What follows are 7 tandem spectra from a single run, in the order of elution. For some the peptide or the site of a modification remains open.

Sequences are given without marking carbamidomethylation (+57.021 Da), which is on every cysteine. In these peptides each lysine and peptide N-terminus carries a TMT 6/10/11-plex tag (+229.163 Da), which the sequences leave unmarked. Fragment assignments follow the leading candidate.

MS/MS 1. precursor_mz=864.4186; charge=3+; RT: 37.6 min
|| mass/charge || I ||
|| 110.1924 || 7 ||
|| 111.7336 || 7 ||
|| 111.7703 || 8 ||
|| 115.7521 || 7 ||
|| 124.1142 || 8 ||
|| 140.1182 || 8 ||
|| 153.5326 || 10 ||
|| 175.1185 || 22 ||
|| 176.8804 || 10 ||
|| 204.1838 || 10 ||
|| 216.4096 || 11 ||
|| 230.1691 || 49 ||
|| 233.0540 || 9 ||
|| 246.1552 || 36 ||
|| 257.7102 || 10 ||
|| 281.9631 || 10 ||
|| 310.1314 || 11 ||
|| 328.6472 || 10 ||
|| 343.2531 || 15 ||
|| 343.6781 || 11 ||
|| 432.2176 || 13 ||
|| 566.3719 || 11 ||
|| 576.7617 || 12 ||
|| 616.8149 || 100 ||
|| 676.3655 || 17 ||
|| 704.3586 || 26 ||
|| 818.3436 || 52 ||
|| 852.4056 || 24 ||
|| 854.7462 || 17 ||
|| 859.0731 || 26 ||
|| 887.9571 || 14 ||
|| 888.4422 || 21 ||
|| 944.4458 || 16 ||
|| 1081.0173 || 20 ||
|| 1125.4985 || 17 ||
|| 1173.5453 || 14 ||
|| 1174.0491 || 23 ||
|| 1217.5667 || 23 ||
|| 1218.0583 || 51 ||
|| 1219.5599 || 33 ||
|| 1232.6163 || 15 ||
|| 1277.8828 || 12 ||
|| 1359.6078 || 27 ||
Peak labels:
* 175.12 = y1
* 230.17 = cleaved tag
* 246.16 = y2
* 343.25 = b1
* 432.22 = y4
* 616.81 = y9²⁺
* 676.37 = a4
* 704.36 = b4
* 818.34 = y7
* 852.41 = y13²⁺
* 888.44 = b6
* 944.45 = y15²⁺
* 1173.55 = b17²⁺
* 1174.05 = b17²⁺ isotope
* 1232.62 = y9
* 1359.61 = b10
Match: LCNSPSPQMN(deam)GKPCEGEAR
Match probability: 90%

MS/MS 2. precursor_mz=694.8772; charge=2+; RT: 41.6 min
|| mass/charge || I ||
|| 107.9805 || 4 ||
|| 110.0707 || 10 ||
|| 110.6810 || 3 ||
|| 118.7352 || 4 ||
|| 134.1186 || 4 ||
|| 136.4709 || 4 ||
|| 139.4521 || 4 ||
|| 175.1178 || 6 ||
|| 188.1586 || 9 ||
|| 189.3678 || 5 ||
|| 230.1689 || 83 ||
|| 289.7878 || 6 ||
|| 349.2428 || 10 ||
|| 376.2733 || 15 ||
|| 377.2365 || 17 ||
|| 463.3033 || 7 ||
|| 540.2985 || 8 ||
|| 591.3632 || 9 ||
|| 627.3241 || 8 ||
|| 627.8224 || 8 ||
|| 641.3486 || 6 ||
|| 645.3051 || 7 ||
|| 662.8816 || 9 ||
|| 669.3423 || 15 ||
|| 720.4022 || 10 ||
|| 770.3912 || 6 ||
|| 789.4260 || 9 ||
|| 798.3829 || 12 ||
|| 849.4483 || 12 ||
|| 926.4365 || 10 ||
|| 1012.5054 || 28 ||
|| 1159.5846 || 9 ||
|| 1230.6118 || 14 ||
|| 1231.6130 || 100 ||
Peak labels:
* 230.17 = cleaved tag
* 349.24 = a1
* 376.27 = y1
* 377.24 = b1
* 463.30 = y2
* 540.30 = b2
* 591.36 = y3
* 641.35 = a3
* 669.34 = b3
* 720.40 = y4
* 770.39 = a4
* 798.38 = b4
* 849.45 = y5
* 926.44 = b5
* 1012.51 = y6
Match: FYEEQSK
Match probability: 99%

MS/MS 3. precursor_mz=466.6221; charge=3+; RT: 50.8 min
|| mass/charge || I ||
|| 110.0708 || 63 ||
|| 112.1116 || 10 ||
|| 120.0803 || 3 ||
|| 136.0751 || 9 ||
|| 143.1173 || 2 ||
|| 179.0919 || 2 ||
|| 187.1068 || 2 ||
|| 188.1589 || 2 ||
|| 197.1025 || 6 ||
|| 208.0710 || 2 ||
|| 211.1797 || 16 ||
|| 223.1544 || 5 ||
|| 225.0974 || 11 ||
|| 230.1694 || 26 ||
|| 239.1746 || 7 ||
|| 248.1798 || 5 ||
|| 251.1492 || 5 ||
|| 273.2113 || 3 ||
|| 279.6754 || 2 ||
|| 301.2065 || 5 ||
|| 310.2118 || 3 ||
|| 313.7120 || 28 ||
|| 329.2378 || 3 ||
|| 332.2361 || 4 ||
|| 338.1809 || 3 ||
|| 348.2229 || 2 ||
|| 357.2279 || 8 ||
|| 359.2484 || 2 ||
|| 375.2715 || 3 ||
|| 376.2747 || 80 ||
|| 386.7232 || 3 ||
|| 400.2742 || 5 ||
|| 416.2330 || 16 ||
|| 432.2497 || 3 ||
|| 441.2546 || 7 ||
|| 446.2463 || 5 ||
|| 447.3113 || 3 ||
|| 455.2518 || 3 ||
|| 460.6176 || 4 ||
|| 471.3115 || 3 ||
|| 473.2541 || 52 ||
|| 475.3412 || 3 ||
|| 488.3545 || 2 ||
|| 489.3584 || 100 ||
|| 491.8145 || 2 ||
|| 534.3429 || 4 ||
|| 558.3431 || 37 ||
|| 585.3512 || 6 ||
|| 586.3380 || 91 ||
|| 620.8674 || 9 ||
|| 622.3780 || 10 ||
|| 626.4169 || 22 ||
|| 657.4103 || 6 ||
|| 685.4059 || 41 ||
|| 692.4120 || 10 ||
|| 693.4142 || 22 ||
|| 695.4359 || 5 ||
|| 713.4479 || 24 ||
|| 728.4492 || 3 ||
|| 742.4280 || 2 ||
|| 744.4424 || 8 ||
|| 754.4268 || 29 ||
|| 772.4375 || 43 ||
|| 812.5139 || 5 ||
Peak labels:
* 110.07 = immonium H
* 187.11 = internal VS
* 197.10 = internal SH-CO
* 223.15 = internal HL-CO
* 225.10 = internal SH
* 230.17 = cleaved tag
* 251.15 = internal HL
* 273.21 = a1
* 301.21 = b1
* 313.71 = y3²⁺
* 338.18 = internal SHL
* 348.22 = y4-H2O²⁺
* 357.23 = y4²⁺
* 359.25 = y1-NH3
* 376.27 = y1
* 416.23 = b2
* 446.25 = b7-H2O²⁺
* 455.25 = b7²⁺
* 460.62 = parent-H2O³⁺
* 473.25 = b3
* 489.36 = y2
* 491.81 = y7²⁺
* 558.34 = a4
* 586.34 = b4
* 626.42 = y3
* 657.41 = a5
* 685.41 = b5
* 695.44 = y4-H2O
* 713.45 = y4
* 744.44 = a6
* 754.43 = b6-H2O
* 772.44 = b6
* 812.51 = y5
Match: ADGIVSHLK
Match probability: 99%

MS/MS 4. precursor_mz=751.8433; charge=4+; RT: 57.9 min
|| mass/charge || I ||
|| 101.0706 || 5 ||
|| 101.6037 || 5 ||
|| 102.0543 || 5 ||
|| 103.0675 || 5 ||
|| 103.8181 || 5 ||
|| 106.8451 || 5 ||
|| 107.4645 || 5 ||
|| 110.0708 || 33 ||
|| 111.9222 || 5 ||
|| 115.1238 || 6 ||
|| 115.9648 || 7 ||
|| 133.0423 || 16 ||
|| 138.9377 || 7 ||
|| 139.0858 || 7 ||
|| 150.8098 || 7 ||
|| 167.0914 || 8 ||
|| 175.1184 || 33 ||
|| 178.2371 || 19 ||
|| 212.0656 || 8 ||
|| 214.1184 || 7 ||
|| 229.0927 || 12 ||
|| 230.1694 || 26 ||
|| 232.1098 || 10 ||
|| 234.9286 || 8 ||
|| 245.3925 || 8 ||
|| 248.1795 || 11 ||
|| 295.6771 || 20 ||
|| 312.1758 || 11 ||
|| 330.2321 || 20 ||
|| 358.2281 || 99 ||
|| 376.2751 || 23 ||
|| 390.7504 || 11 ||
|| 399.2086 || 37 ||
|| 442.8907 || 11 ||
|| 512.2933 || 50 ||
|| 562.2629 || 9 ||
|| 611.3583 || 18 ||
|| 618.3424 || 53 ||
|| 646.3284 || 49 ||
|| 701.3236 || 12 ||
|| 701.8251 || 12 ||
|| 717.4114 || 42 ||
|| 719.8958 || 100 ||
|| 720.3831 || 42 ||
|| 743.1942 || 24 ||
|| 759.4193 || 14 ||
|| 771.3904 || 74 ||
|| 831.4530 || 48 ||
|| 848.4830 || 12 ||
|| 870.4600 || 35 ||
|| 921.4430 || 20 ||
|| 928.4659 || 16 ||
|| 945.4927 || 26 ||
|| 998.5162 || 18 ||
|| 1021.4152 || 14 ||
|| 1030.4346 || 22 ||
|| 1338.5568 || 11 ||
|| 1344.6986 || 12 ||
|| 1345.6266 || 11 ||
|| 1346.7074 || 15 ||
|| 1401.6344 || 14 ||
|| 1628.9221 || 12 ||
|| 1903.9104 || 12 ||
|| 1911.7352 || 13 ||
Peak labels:
* 101.07 = immonium Q
* 102.05 = immonium E
* 110.07 = immonium H
* 133.04 = immonium C(cam)
* 175.12 = y1
* 214.12 = internal VN
* 229.09 = internal NN
* 230.17 = cleaved tag
* 312.18 = y2
* 330.23 = a1
* 358.23 = b1
* 399.21 = y3
* 512.29 = y4
* 611.36 = y5
* 618.34 = b3
* 701.32 = y12²⁺
* 701.83 = y12²⁺ isotope
* 717.41 = b4
* 771.39 = y6
* 831.45 = b5
* 870.46 = y7
* 928.47 = b6-NH3
* 945.49 = b6
* 998.52 = y8
* 1021.42 = y18-NH3²⁺
* 1401.63 = y12
Match: QPYVNNPCGNNN(deam)GGCEQVCVLSHR with an M+1 precursor
Match probability: 75%
Also possible: QPYVNNPCGN(deam)NNGGCEQVCVLSHR with an M+1 precursor (10%); QPYVNNPCGNN(deam)NGGCEQVCVLSHR with an M+1 precursor (5%)

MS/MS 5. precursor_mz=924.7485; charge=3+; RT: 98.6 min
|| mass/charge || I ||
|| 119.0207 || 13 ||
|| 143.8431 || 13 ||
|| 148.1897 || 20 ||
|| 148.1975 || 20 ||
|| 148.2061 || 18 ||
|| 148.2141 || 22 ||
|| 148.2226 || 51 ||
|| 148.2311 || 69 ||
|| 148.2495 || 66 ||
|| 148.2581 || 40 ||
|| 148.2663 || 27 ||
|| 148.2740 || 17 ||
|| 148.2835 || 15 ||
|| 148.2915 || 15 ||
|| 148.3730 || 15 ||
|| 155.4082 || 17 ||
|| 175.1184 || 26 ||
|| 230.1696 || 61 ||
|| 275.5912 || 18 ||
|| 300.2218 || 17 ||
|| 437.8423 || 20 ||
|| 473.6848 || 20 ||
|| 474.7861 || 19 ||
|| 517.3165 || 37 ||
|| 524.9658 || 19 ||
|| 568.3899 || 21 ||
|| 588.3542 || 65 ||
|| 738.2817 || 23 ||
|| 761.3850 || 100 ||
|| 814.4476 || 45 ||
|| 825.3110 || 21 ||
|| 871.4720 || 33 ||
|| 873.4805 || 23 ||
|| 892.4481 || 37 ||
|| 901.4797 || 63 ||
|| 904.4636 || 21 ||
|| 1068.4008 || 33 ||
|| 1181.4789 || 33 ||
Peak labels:
* 175.12 = y1
* 230.17 = cleaved tag
* 517.32 = b3
* 588.35 = b4
* 738.28 = y7
* 814.45 = b6
* 825.31 = y8
* 873.48 = a7
* 901.48 = b7
* 1068.40 = y10
* 1181.48 = y11
Match: SISAPESPSENDFLENSSGGSCDR with an M+1 precursor
Match probability: 90%

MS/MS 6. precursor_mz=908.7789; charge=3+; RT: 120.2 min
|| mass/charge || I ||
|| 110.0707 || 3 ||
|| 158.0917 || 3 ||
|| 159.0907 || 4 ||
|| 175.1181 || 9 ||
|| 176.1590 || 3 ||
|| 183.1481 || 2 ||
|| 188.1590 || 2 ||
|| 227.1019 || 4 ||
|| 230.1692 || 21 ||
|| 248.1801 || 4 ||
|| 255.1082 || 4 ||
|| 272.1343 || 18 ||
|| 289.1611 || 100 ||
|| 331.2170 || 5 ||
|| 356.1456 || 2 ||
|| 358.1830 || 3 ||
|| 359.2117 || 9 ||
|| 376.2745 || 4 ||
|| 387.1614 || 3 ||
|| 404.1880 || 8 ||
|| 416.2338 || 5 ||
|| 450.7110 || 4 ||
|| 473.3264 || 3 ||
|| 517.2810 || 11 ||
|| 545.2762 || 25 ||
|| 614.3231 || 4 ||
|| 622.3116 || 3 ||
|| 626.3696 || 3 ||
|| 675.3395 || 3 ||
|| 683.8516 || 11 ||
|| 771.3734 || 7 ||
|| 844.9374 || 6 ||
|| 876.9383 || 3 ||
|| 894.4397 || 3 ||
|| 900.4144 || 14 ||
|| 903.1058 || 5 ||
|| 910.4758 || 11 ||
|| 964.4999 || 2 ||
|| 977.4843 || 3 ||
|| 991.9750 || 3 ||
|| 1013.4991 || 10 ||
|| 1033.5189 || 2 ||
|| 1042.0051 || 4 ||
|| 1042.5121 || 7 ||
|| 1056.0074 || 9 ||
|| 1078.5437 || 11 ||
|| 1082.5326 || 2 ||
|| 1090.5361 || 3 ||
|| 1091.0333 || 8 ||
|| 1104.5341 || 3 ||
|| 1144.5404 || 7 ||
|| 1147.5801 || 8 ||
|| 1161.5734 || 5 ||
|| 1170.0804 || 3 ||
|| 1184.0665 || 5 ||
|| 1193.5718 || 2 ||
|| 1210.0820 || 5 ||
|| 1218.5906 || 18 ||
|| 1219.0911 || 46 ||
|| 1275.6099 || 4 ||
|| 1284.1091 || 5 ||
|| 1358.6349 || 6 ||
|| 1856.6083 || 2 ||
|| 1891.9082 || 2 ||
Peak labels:
* 158.09 = y1-NH3
* 159.09 = immonium W
* 175.12 = y1
* 227.10 = internal EP
* 230.17 = cleaved tag
* 272.13 = y2-NH3
* 289.16 = y2
* 331.22 = a1
* 356.15 = internal EPE
* 359.21 = b1
* 387.16 = y3-NH3
* 404.19 = y3
* 416.23 = b2
* 545.28 = b3
* 614.32 = y5
* 622.31 = internal PAQPLN(deam)
* 675.34 = y11-NH3²⁺
* 683.85 = y11²⁺
* 771.37 = b5
* 900.41 = b6
* 903.11 = parent-NH3³⁺
* 910.48 = y8
* 977.48 = y16²⁺
* 991.98 = b15²⁺
* 1013.50 = b7
* 1042.01 = y17²⁺
* 1042.51 = y17²⁺ isotope
* 1056.01 = b16²⁺
* 1090.54 = y18²⁺
* 1091.03 = y18²⁺ isotope
* 1104.53 = b17²⁺
* 1144.54 = b8
* 1210.08 = b19-NH3²⁺
* 1218.59 = b19²⁺
* 1219.09 = b19²⁺ isotope
* 1275.61 = b20²⁺
* 1358.63 = b10
Match: EGEPEELMVDNWRPAQPLN(deam)NR
Match probability: 99%

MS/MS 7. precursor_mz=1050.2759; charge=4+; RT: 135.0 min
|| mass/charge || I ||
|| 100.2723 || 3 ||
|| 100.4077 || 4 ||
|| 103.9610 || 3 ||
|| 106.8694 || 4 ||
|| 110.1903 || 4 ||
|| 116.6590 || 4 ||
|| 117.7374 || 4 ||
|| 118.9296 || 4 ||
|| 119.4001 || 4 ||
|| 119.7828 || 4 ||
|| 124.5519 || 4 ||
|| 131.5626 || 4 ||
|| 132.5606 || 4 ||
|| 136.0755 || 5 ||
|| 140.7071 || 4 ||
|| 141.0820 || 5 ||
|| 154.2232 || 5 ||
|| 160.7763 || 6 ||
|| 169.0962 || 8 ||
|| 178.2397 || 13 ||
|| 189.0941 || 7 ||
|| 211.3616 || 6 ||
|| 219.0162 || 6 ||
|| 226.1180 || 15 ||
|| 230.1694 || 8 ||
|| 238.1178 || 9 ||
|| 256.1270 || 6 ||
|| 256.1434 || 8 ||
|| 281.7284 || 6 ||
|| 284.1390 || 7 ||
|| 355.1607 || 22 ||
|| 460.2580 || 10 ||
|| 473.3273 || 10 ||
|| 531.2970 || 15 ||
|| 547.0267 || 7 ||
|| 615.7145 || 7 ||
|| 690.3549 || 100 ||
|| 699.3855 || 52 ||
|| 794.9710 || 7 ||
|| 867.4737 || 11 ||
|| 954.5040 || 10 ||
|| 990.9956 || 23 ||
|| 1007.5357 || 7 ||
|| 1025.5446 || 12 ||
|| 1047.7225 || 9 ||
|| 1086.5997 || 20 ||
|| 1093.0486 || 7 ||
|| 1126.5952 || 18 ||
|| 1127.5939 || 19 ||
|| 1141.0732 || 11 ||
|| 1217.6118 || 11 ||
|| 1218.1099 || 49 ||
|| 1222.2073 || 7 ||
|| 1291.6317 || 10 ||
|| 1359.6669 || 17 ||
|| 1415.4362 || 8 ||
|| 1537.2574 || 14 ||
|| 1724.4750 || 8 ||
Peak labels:
* 230.17 = cleaved tag
* 238.12 = internal PAS-H2O
* 256.13 = internal PAS
* 355.16 = internal PQE
* 460.26 = b2
* 531.30 = b3
* 690.35 = y6
* 699.39 = b5
* 867.47 = b7
* 954.50 = b8
* 991.00 = y18²⁺
* 1007.54 = b9-H2O
* 1025.54 = b9
* 1126.60 = b10
* 1127.59 = b10 isotope
* 1217.61 = y23²⁺
* 1218.11 = y23²⁺ isotope
Match: TEAPAPASATPQEPWPGPTTPSPTSRPPWAVDPAFAER with an M+1 precursor
Match probability: 20%
Also possible: TEAPAPASATPQ(deam)EPWPGPTTPSPTSRPPWAVDPAFAER (10%)

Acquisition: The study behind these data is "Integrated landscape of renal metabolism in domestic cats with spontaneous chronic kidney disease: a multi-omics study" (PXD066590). The sample material stems from Felis catus. Recorded for this sample: material: kidney cortex. Digestion protease: trypsin. Data acquired on Orbitrap Fusion Lumos.